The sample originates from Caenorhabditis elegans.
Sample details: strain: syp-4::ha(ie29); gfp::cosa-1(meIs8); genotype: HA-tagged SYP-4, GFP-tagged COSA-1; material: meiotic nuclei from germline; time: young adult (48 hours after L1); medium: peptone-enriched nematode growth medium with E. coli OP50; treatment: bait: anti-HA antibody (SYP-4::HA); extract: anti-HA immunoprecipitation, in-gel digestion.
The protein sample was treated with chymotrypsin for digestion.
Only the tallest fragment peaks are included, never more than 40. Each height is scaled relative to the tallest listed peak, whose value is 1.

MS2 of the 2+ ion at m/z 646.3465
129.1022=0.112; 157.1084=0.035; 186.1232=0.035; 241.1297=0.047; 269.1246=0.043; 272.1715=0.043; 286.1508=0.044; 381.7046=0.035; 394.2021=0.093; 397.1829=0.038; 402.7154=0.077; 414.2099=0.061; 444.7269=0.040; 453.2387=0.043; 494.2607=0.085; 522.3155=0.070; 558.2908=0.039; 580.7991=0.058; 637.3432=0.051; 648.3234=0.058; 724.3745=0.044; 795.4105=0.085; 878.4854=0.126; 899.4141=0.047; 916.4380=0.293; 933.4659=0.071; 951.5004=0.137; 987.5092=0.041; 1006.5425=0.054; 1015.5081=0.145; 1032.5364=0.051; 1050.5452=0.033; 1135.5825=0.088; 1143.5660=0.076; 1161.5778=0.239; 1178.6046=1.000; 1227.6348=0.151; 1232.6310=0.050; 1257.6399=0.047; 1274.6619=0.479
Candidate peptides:
* REQPHREVQL [near certain]
Elemental formula: C54H90N20O17; Precursor error: -0.6 ppm; Intensity explained: 33%; Cleavages seen: 8 of 9; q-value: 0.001; Precursor neutral mass: 1290.678 Da; Stretches of unproven order: P4-H5
Ion assignments:
y7: 878.4854
y8: 1006.5425
y9: 1135.5825
b2: 286.1508
b3: 414.2099
b5: 648.3234
b6 2+: 402.7154
b7: 933.4659
b8: 1032.5364
b9 2+: 580.7991
b2-NH3: 269.1246
b3-NH3: 397.1829
b6-NH3 2+: 394.2021
b7-NH3: 916.4380
b8-NH3: 1015.5081
b9-NH3: 1143.5660
precursor-H2O 2+: 637.3432